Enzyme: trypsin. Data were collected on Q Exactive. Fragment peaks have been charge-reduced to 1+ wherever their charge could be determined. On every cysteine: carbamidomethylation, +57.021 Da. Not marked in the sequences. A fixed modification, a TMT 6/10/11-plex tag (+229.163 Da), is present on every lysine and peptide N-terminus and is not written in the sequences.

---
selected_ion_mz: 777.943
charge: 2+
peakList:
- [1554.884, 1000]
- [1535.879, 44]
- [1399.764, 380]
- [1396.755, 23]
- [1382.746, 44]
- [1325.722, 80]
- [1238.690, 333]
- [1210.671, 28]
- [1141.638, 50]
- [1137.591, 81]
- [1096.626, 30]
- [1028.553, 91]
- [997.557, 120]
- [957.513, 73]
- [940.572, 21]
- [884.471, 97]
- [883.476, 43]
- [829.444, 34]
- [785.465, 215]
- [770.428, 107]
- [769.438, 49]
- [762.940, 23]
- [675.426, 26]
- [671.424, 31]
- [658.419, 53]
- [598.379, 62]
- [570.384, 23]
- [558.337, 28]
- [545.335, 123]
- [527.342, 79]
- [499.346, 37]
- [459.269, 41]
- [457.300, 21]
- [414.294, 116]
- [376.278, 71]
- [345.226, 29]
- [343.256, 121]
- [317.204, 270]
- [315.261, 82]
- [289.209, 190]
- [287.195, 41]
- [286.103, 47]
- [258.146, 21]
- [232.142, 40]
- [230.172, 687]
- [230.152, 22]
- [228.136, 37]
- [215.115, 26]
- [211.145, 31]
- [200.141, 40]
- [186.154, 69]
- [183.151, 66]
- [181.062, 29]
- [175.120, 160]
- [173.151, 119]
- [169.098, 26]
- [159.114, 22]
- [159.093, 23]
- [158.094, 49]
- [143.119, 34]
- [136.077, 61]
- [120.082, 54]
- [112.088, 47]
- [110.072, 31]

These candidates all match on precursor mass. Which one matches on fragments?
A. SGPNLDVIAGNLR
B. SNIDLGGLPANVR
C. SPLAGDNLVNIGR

SPLAGDNLVNIGR, choice C.

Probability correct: 99%
Marked peaks: 112.088 (imm. R-NH3); 158.094 (y1-NH3); 175.120 (y1); 215.115 (y2-NH3); 230.172 (tag ion); 232.142 (y2); 289.209 (a1); 317.204 (b1); 345.226 (y3); 459.269 (y4); 499.346 (a3); 527.342 (b3); 558.337 (y5); 570.384 (a4); 598.379 (b4); 671.424 (y6); 769.438 (prec-NH3^2); 770.428 (b6); 785.465 (y7); 884.471 (b7); 957.513 (y9); 997.557 (b8); 1028.553 (y10); 1096.626 (b9); 1141.638 (y11); 1210.671 (b10); 1238.690 (y12); 1554.884 (prec)